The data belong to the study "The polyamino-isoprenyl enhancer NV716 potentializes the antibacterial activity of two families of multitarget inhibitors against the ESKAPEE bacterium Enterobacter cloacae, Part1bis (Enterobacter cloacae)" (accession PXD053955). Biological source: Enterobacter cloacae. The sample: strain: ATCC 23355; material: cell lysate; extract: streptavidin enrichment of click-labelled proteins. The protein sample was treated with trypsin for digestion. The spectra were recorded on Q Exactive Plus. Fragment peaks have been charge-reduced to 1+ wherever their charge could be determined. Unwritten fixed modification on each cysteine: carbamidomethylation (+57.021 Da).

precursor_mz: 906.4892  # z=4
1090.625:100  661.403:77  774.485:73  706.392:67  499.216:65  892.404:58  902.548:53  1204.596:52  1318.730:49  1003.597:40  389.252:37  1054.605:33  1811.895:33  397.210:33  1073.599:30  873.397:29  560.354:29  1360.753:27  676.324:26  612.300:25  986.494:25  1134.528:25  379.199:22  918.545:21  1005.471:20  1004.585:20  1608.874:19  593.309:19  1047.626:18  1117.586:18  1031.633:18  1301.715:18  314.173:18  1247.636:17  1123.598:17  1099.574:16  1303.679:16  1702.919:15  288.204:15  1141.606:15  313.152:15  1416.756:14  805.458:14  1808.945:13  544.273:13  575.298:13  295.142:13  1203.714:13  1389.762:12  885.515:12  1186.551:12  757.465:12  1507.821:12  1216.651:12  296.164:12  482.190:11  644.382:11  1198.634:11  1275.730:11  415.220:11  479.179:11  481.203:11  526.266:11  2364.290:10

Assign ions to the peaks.
y2+ (288.204), PNT-H2O internal (295.142), b3-H2O+ (296.164), PNT internal (313.152), b3+ (314.173), y3+ (389.252), b4-H2O+ (397.210), b4+ (415.220), TFDD internal (479.179), PNTAD internal (499.216), b5-H2O+ (544.273), y4+ (560.354), PAHSTV internal (593.309), PNTADL internal (612.300), y5-NH3+ (644.382), y5+ (661.403), y6-NH3+ (757.465), y6+ (774.485), b8-H2O+ (873.397), y7-NH3+ (885.515), y7+ (902.548), b9-H2O+ (986.494), y8+ (1003.597), y8+ isotope (1004.585), y9-NH3+ (1073.599), y9+ (1090.625), b10-H2O+ (1099.574), b10+ (1117.586), b11-H2O+ (1198.634), y10+ (1203.714), b11+ (1216.651), y11-NH3+ (1301.715), y11+ (1318.730), y12+ (1389.762), y31-H2O++ (1702.919), b17+ (1808.945)

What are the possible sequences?
EALTFDDVLLVPAHSTVLPNTADLSTQLTK(carb)TIR
Assignment confidence: 90%
Alternatives: none

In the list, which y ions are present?
y2, y3, y4, y5, y6, y7, y8, y9, y10, y11 and y12.

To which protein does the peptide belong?
Inosine-5'-monophosphate dehydrogenase (guaB, A0A330EP11), residues 7 to 39.